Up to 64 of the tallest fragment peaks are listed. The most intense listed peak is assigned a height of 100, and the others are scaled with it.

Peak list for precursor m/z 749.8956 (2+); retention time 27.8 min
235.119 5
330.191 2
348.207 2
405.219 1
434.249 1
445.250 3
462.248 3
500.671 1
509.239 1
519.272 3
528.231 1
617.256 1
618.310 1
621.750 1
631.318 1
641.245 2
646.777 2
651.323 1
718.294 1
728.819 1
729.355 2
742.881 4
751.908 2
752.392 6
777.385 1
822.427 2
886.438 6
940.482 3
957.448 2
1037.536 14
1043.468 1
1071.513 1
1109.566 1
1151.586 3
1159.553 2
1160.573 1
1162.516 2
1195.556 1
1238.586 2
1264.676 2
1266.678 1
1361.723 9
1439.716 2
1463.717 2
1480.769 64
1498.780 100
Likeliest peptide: HPINPPYLYTQR
Certainty: 90%
PTMs: none
Mass error: +2.5 ppm
Matched intensity: 54%
Measured neutral mass: 1497.777 Da
Residues the ladder does not order: P6-R12
Peak assignments: 235.12 -> b2 | 330.19 -> b3-H2O | 348.21 -> b3 | 434.25 -> a4 | 462.25 -> b4 | 519.27 -> y8(2+) | 940.48 -> y7 | 1037.54 -> y8 | 1151.59 -> y9 | 1264.68 -> y10 | 1361.72 -> y11 | 1498.78 -> parent

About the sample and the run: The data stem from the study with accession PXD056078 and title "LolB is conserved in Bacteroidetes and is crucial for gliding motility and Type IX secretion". The sample was taken from Flavobacterium johnsoniae. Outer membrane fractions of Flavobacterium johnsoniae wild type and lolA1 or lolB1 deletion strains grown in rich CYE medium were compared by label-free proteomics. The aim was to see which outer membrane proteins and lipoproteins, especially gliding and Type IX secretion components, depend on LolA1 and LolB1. Enzyme used for proteolysis: trypsin. Recorded on timsTOF Pro.